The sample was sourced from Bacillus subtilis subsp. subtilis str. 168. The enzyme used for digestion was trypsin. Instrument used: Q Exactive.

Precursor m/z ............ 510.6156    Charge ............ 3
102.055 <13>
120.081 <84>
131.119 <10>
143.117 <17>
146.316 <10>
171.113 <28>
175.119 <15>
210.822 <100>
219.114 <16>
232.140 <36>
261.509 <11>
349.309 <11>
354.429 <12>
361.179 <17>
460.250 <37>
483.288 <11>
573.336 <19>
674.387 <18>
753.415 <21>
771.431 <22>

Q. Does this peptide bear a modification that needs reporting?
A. No, there is none to report.

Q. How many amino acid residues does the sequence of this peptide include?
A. 14 amino acid residues.

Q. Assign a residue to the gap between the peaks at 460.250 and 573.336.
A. Peak-to-peak difference 113.086; matches leucine or isoleucine (L/I), residue mass 113.084.

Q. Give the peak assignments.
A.
mz,ion
175.12,y1
232.14,y2
361.18,y3
460.25,y4
573.34,y5
674.39,y6
771.43,y7
171.11,b2
483.29,b5
753.42,y7-H2O
143.12,a2
219.11,int(AF)
102.06,immonium E
120.08,immonium F

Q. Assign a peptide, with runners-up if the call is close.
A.
1) LGIQAFEPTLVEGR (firm)

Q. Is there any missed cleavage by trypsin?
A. Count: 0.